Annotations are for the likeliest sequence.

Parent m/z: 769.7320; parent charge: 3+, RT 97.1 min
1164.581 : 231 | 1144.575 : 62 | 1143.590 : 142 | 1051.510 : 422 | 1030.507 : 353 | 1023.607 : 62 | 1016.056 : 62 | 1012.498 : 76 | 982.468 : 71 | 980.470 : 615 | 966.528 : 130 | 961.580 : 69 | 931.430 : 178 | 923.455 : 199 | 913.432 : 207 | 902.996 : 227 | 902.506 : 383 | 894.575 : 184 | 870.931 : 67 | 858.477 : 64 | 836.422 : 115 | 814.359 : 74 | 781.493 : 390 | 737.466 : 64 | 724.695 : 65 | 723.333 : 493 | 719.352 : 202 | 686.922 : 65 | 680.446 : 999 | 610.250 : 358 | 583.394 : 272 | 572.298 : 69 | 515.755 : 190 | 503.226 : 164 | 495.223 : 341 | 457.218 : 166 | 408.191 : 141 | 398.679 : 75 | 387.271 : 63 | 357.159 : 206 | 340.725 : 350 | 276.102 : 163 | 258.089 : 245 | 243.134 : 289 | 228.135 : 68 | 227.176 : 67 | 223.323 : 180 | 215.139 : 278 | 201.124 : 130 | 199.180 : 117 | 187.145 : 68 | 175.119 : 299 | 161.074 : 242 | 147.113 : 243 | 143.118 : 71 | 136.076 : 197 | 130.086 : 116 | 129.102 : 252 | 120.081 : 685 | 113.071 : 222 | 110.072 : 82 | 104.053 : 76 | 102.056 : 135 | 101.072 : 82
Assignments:
m/z 102.056: imm E
m/z 129.102: y1-H2O
m/z 130.086: y1-NH3
m/z 147.113: y1
m/z 215.139: a2
m/z 243.134: b2
m/z 408.191: y3
m/z 495.223: y4
m/z 610.250: y5
m/z 723.333: y6
m/z 814.359: b9-H2O
m/z 836.422: y7
m/z 913.432: b10-H2O
m/z 923.455: y8
m/z 931.430: b10
m/z 980.470: y9
m/z 1012.498: b11-H2O
m/z 1030.507: b11
m/z 1051.510: y10
m/z 1143.590: b12
Candidate: IEAGDGTTSVVIIAGSLLDSC[Carbamidomethyl]TK, confident
Mods: carbamidomethylation on C21; Molecular formula: C97H167N25O37S; Explained intensity: 39%; Protein: T-complex protein 1 subunit delta (CCT4, P50991); Residues: 100-122; Taxon: Homo sapiens; Order not fixed by the main ion series: I1-E2, A3-V10, C21-T22

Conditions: Organism: Homo sapiens. Conditions of this sample: material: liver tissue; method: LC-MS/MS, Q Exactive HF. Fragmentation type: HCD.